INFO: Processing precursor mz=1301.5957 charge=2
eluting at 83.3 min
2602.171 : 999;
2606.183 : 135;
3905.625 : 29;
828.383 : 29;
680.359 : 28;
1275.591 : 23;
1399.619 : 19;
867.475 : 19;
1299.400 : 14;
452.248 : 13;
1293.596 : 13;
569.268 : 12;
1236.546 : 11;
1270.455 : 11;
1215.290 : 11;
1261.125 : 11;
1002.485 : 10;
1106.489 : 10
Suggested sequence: EFLFQYSSGSSAQSGC[Carbamidomethyl]SVLDSAFK (confidence 60%) or none of these (confidence 40%)
What each peak is:
y4	452.248
y6	680.359
b6	828.383
precursor	2602.171

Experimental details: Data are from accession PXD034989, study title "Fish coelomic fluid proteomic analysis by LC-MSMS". Proteins were proteolysed with trypsin. Note that the instrument was timsTOF Pro.